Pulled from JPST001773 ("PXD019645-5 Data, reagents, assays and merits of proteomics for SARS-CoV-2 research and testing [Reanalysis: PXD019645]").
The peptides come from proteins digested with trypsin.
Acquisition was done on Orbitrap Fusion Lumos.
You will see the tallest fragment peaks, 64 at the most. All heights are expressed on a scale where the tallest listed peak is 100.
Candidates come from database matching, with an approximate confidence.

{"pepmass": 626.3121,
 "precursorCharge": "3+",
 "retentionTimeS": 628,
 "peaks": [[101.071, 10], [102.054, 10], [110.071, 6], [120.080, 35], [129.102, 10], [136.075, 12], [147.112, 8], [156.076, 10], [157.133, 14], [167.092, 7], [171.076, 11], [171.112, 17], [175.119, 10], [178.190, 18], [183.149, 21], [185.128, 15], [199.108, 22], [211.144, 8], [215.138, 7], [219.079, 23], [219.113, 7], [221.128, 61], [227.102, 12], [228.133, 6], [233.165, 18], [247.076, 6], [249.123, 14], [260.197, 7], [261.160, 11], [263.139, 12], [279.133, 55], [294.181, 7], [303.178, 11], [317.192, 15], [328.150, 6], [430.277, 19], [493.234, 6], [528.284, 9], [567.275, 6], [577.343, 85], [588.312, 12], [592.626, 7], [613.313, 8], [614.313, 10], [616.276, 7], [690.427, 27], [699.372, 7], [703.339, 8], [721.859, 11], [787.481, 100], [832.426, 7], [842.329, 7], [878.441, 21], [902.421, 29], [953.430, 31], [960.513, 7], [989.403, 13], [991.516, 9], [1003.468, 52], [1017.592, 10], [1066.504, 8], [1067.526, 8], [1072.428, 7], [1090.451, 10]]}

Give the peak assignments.
| m/z | ion |
|---|---|
| 175.119 | y1 |
| 317.192 | y3 |
| 430.277 | y4 |
| 577.343 | y5 |
| 690.427 | y6 |
| 787.481 | y7 |
| 1017.592 | y9 |
| 247.076 | b2 |
| 989.403 | b8 |
| 1090.451 | b9 |
| 842.329 | b7-H2O |
| 1072.428 | b9-H2O |
| 219.079 | a2 |
| 328.150 | internal ETP |
| 101.071 | immonium Q |
| 102.054 | immonium E |
| 120.080 | immonium F |

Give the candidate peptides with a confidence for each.
DMQNNKEETPLFLAAR
Assignment confidence: confident

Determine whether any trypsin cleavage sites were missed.
After K6; 1 in total.

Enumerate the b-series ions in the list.
b2, b8 and b9.

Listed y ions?
y1, y3, y4, y5, y6, y7 and y9.